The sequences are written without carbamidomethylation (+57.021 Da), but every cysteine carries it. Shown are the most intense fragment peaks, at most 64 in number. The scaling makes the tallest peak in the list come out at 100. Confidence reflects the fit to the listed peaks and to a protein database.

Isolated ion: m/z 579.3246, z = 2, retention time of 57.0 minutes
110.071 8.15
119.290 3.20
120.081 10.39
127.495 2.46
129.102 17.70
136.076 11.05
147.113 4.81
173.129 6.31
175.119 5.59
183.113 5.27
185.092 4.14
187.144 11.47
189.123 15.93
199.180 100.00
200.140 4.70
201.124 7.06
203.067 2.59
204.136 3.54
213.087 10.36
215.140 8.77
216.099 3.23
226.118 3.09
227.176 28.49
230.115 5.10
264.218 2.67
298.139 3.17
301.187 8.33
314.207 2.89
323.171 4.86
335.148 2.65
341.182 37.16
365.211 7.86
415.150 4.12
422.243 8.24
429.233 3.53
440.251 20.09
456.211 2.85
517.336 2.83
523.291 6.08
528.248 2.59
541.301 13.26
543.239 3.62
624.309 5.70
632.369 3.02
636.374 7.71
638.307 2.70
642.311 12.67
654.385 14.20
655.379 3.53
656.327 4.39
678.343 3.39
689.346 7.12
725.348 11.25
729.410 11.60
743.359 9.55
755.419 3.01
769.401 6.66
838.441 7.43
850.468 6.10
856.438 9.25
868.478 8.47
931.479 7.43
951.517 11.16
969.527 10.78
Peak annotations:
147.113	y1 +K
517.336	y4 +KIE
632.369	y5 +D
729.410	y6 +P
365.211	y6^2+
931.479	y8 +SD
227.176	b2 +LL
314.207	b3 +S
429.233	b4 +D
769.401	b7 +PDK
129.102	y1-H2O
199.180	a2
341.182	int. PDK
456.211	int. DPDK
Ranked matches:
  LLSDPDKIEK: 0.99
Molecular formula: C51H88N12O18; Theoretical neutral mass: 1156.6340 Da; Mass error: +0.6 ppm; Source protein: tRNA-dihydrouridine(20) synthase [NAD(P)+]-like (DUS2, Q9NX74); Species: Homo sapiens; Neutral mass: 1156.635 Da; Specificity: one end was not made by the enzyme; Residues whose order the peaks leave open: I8-E9

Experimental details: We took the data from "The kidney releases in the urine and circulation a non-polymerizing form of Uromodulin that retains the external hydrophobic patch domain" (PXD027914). The material is from Homo sapiens. Conditions of this sample: material: urine; method: Orbitrap Exploris 480, FAIMS 3 compensation voltages, 180 min gradient. Peptides were produced with trypsin as the protease. Fragmentation mode: HCD.